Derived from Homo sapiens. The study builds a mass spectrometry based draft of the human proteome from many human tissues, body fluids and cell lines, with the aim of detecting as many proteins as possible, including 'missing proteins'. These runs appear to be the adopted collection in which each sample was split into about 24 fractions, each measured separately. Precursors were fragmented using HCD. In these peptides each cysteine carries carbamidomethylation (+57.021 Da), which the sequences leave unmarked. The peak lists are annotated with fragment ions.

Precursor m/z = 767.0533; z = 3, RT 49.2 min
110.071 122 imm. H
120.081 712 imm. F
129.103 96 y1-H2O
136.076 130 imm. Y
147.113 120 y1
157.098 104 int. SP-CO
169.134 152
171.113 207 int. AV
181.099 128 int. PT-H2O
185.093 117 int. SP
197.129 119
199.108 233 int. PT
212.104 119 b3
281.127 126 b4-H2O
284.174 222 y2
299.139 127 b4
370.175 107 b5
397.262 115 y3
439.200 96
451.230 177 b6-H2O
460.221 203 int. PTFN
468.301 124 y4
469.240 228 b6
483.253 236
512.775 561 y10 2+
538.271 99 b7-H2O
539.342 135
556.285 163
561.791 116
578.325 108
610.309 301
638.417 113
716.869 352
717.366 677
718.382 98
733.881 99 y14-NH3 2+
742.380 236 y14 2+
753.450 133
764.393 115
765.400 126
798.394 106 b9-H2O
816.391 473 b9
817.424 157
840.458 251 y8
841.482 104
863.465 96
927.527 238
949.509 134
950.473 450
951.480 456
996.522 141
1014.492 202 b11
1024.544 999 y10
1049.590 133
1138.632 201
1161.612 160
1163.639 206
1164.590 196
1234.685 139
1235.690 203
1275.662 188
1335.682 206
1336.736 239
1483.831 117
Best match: GPGSAVSPYPTFNPSSDVAALHK (near certain)
Molecular formula: C103H155N27O33
Theoretical neutral mass: 2298.1281 Da
Cleavages seen: 12 of 22
Neutral mass: 2298.138 Da
Residues the ladder does not order: G1-G3, S7-Y9, P10-T11, F12-N13, P14-S15, S16-A19